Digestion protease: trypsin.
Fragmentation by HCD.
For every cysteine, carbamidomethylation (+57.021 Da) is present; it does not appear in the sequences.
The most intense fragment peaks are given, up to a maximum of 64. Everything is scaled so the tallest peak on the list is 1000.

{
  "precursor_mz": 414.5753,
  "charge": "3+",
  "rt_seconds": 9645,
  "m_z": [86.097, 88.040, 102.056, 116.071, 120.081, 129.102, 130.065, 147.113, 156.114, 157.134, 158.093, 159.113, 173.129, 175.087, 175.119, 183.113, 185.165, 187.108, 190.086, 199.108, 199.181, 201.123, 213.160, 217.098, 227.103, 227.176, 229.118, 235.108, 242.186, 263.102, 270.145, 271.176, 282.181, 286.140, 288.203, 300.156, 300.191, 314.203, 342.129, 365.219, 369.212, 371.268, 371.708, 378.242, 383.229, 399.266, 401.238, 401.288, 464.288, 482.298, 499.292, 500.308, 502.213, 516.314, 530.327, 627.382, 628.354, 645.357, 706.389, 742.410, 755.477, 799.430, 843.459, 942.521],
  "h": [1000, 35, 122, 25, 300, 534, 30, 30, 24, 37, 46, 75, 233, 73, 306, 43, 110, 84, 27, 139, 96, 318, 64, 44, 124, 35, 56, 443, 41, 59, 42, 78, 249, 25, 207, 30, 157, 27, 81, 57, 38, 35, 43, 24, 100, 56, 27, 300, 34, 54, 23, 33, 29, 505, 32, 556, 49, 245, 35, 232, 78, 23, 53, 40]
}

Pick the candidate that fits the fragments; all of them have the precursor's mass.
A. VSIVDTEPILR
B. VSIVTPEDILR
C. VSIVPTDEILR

Final answer: B, VSIVTPEDILR. b and y ions with a match: 9 for A, 12 for B and 10 for C.

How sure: secure, 99%
Peak labels:
ion	m/z
immonium L/I	86.10
y4	516.31
int SI	201.12
y1	175.12
y3	401.29
b3-H2O	282.18
y5	645.36
int SI-CO	173.13
y6	742.41
y2	288.20
b3	300.19
int TP	199.11
int PE	227.10
immonium E	102.06
int IV-CO	185.17
int IL-CO	199.18
b2	187.11
int PED	342.13
y2-NH3	271.18
a2	159.11
int IV	213.16
int DI	229.12
b5-H2O	482.30
y7	843.46
y1-NH3	158.09
y6^2+	371.71
int SI-H2O	183.11
y8	942.52
int IL	227.18
immonium D	88.04
b5	500.31
int SIVT	401.24
y4-NH3	499.29